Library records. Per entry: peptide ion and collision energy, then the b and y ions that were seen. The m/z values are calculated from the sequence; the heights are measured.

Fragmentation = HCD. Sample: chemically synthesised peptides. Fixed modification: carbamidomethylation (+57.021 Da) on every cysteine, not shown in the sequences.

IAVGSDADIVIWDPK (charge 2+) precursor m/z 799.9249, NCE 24
147.113 2 y1
185.128 99 b2
244.166 85 y2
284.197 29 b3
341.218 9 b4
359.193 35 y3
428.250 5 b5
543.277 10 b6
545.272 41 y4
614.314 6 b7
658.356 42 y5
707.864 83 y13²⁺
729.341 15 b8
743.383 17 y14²⁺
757.424 35 y6
842.425 15 b9
870.508 16 y7
941.494 19 b10
985.535 31 y8
1054.578 16 b11
1056.572 27 y9
1171.599 35 y10
1240.657 6 b12
1258.631 28 y11
1315.653 100 y12
1355.684 9 b13
1414.721 28 y13
1485.758 6 y14

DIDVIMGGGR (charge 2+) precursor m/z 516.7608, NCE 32
175.119 5 y1
229.118 39 b2
289.162 4 y3
295.658 1 y6²⁺
344.145 88 b3
346.183 39 y4
443.214 24 b4
477.224 76 y5
556.298 3 b5
590.308 100 y6
689.376 32 y7
804.403 95 y8

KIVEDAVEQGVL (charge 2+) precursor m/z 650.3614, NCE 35
132.102 29 y1
231.170 20 y2
242.186 5 b2
288.192 3 y3
328.684 3 b6²⁺
341.255 12 b3
378.219 6 b7²⁺
416.250 4 y4
442.740 12 b8²⁺
470.297 10 b4
506.769 4 b9²⁺
535.280 24 b10²⁺
585.324 17 b5
656.361 60 b6
755.430 100 b7
884.472 55 b8
1012.531 14 b9
1069.552 73 b10
1168.621 6 b11

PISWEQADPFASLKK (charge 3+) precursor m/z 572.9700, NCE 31
147.113 23 y1
211.144 17 b2
273.684 2 y5²⁺
275.208 12 y2
298.176 13 b3
388.292 4 y3
395.745 100 y7²⁺
453.258 14 y8²⁺
475.324 15 y4
484.255 16 b4
546.361 31 y5
613.298 36 b5
617.327 5 y11²⁺
693.429 21 y6
710.367 2 y12²⁺
741.357 15 b6
753.883 28 y13²⁺
790.482 87 y7
810.425 10 y14²⁺
812.394 5 b7
905.509 20 y8
927.421 25 b8
976.546 15 y9
1233.647 3 y11